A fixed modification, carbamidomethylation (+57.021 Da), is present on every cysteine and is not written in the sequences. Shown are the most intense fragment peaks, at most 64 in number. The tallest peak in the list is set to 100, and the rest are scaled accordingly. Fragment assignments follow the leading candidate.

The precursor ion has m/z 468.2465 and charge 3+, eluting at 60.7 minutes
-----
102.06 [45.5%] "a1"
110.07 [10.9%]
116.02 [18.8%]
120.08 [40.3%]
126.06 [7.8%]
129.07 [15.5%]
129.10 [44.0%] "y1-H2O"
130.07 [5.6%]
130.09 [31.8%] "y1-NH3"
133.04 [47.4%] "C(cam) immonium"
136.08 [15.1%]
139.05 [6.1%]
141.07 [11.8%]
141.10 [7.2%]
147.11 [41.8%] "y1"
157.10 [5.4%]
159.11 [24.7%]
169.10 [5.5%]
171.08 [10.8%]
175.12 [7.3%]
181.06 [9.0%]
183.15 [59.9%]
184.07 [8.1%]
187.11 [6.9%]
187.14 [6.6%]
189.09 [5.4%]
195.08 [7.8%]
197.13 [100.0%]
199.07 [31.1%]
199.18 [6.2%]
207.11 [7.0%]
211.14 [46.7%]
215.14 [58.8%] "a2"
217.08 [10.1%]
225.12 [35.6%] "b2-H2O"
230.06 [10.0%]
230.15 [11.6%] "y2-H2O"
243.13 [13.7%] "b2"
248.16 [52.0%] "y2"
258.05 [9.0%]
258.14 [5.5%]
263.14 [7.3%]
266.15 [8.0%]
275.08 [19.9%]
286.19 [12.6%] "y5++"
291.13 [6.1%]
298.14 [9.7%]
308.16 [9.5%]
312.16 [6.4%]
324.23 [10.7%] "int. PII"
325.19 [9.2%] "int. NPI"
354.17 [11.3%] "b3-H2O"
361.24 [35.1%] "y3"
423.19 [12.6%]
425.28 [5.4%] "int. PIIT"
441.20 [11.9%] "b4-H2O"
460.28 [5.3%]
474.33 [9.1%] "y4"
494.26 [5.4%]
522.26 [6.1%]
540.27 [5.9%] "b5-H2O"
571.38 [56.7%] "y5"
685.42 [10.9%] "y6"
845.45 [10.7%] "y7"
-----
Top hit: ELESVCNPIITK
Match probability: 99%
Next best: none close
Modified residues: only the fixed ones | Monoisotopic mass: 1401.7174 Da | Precursor error: +0.2 ppm | Matched intensity: 48% | Bond coverage: 8 of 11 | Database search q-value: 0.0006

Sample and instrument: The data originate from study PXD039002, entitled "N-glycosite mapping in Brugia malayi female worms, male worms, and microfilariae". The sample was taken from Brugia malayi. The peptides result from digestion with trypsin. Which instrument and fragmentation? Q Exactive and HCD.